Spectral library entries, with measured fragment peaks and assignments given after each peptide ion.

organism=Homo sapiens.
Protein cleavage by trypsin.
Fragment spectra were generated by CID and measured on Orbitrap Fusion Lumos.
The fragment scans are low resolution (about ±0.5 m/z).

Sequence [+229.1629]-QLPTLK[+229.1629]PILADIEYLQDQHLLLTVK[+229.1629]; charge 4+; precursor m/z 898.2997
(358.30, 50)  (376.35, 171)(y1)  (471.36, 73)(b2)  (475.39, 137)(y2)  (570.60, 239)(b6^2)
(576.45, 302)(y3)  (577.42, 94)(y3+i)  (582.11, 46)  (675.65, 97)(b8^2)  (689.55, 354)(y4)
(690.53, 130)(y4+i)  (731.94, 56)(b9^2)  (732.66, 84)  (768.13, 63)  (802.62, 452)(y5)
(803.64, 235)(y5+i)  (804.63, 46)  (825.01, 182)(b11^2)  (825.68, 262)  (866.41, 50)
(876.90, 51)  (878.21, 415)  (881.83, 114)(b12^2)  (882.64, 121)  (883.62, 220)
(884.64, 48)  (886.92, 105)  (915.66, 254)(y6)  (916.70, 105)(y6+i)  (921.35, 167)
(924.59, 64)  (930.70, 933)(b20^3)  (946.12, 150)(b13^2)  (946.79, 290)  (959.12, 77)
(962.36, 62)  (963.25, 51)  (968.43, 1000)  (972.28, 53)  (1006.13, 549)
(1027.97, 317)(b14^2)  (1028.82, 100)  (1033.82, 506)  (1039.85, 87)  (1041.12, 200)
(1052.73, 60)(y7)  (1064.94, 47)(y16^2)  (1066.83, 122)  (1078.45, 56)(y24^3)  (1084.53, 216)(b15^2)
(1085.32, 70)  (1121.60, 89)  (1139.94, 91)(b6 or b16-17^2)  (1145.24, 56)  (1146.10, 198)
(1146.92, 63)  (1148.57, 128)(b16^2)  (1206.07, 417)(b17^2)  (1206.81, 205)  (1214.64, 65)
(1226.92, 136)  (1261.52, 49)  (1270.11, 381)(b18^2)  (1270.88, 149)
Probability correct: 0.99